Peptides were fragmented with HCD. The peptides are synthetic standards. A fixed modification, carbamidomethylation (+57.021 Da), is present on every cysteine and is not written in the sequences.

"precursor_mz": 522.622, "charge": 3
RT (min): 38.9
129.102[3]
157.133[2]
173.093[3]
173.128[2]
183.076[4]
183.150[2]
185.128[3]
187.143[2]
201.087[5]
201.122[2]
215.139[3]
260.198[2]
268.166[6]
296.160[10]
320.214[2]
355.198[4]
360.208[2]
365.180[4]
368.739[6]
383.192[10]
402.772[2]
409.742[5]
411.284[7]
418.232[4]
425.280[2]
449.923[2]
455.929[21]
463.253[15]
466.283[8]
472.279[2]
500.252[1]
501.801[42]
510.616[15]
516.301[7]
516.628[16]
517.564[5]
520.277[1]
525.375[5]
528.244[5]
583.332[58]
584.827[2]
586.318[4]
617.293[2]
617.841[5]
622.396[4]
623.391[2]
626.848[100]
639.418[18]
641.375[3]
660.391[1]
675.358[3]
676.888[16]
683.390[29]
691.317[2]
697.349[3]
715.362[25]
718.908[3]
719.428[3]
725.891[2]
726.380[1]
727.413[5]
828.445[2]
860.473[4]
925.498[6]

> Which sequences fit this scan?
EALSYALVLRDSTK
ID confidence: confident
Other candidates: none

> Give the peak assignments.
360.208 (y(6)^2); 409.742 (y(7)^2); 466.283 (y(8)^2); 501.801 (y(9)^2); 583.332 (y(10)^2); 626.848 (y(11)^2); 418.232 (y(11)^3); 683.390 (y(12)^2); 455.929 (y(12)^3); 718.908 (y(13)^2); 201.087 (b(2)); 129.102 (y(1)-H2O); 617.841 (y(11)-H2O^2); 183.076 (b(2)-H2O); 296.160 (b(3)-H2O); 383.192 (b(4)-H2O); 617.293 (b(6)-H2O); 173.093 (a(2)); 157.133 (internal AL-CO); 173.128 (internal LS-CO); 185.128 (internal AL); 201.122 (internal LS)
Likely interfering peptide: KVALLNPIENPDLK (3+, m/z 521.97): 260.198 (y(2)); 472.279 (y(4)); 525.375 (b(5)); 586.318 (y(5)); 639.418 (b(6)); 715.362 (y(6)); 828.445 (y(7)); 925.498 (y(8))